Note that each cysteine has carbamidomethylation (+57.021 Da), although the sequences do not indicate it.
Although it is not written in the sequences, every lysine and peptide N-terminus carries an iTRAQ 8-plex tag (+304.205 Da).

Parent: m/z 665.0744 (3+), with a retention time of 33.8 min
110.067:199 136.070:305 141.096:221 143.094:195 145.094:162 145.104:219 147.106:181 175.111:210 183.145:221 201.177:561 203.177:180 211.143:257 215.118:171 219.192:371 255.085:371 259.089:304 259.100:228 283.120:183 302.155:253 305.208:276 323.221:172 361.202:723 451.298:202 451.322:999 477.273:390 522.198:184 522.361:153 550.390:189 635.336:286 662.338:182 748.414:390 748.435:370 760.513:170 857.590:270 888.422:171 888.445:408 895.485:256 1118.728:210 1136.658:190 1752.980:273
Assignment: GN(+0.98)GTIFLAGPPLVK [98%]
Modifications: deamidation on N2; Elemental formula: C79[13C]14H153N21[15N]2O24; Calculated mass: 1992.1869 Da; Mass error: +7.2 ppm; Bonds covered: 8 of 13; Organism: Arachis hypogaea; Order not fixed by the main ion series: G1-N2, G3-T4, L7-G9, P11-L12
Peaks accounted for: 451.322: y1; 477.273: b2; 550.390: y2; 635.336: b4; 748.414: b5; 760.513: y4; 857.590: y5; 895.485: b6

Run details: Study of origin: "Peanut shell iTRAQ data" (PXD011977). The material is from Arachis hypogaea. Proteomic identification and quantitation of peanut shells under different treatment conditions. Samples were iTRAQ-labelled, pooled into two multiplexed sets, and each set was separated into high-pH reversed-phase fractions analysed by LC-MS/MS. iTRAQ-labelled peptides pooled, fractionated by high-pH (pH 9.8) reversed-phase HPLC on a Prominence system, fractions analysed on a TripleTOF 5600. Sample conditions: run type: fraction series; material: shell; extract: high-pH reversed-phase peptide fraction; itraq channels: mixed treatment conditions. The peptides come from proteins digested with trypsin. Tandem mass spectra were obtained on TripleTOF 5600.